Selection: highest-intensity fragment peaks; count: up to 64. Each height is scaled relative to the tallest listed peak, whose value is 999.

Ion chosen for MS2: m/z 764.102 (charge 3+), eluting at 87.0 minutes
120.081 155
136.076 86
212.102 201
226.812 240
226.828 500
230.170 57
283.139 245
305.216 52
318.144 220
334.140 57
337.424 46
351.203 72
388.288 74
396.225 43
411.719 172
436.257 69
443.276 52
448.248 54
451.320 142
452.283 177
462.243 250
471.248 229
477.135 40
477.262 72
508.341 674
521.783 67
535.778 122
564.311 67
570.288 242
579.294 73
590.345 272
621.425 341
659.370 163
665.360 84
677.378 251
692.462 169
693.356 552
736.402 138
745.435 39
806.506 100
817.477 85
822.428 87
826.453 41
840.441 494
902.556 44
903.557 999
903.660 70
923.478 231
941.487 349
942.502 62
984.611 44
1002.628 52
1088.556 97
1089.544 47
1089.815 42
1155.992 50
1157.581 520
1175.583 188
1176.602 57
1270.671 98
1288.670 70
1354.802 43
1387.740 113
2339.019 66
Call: [TMTpro]-DGISYTFSIVPNALGK[TMTpro] (almost certain, 99%)
Modified residues: a TMTpro tag on the N-terminus and a TMTpro tag on K16 | Backbone bonds with an ion: 14 of 15 | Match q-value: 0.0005 | Residues the ladder does not order: D1-G2
Annotated peaks: 120.081 F immonium, 136.076 Y immonium, 212.102 int PN, 283.139 int PNA, 305.216 cleaved tag, 396.225 int PNAL, 451.320 y1, 452.283 y6²⁺, 477.262 b2, 508.341 y2, 590.345 b3, 621.425 y3, 659.370 b4-H2O, 677.378 b4, 692.462 y4, 806.506 y5, 822.428 b5-H2O, 840.441 b5, 903.557 y6, 923.478 b6-H2O, 941.487 b6, 1002.628 y7, 1088.556 b7, 1157.581 b8-H2O, 1175.583 b8, 1270.671 b9-H2O, 1288.670 b9, 1387.740 b10

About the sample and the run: The sample was digested using trypsin. Measurements were performed with Orbitrap Fusion Lumos as the instrument.